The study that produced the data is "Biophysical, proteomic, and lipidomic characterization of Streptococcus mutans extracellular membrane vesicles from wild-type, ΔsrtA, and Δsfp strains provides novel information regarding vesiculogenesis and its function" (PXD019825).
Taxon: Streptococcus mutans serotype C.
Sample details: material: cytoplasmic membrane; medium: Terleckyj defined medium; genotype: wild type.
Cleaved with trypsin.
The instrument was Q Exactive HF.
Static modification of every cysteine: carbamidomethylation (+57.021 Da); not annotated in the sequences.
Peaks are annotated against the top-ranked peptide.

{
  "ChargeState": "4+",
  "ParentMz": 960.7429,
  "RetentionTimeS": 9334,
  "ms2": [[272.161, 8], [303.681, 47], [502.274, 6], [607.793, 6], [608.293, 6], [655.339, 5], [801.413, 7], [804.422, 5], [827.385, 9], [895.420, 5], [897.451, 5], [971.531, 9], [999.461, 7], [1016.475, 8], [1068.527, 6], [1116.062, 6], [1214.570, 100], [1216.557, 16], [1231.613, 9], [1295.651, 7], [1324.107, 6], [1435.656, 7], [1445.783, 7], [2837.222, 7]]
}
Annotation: 607.793 (y11^2) | 608.293 (y11^2+i) | 655.339 (b6) | 827.385 (b8) | 1016.475 (y9) | 1068.527 (b10) | 1116.062 (y20^2) | 1214.570 (y11) | 1295.651 (b12)
Peptide: AILDNQGDLQNIGGISYLVELVNSVPTSANAEYYAK (uncertain)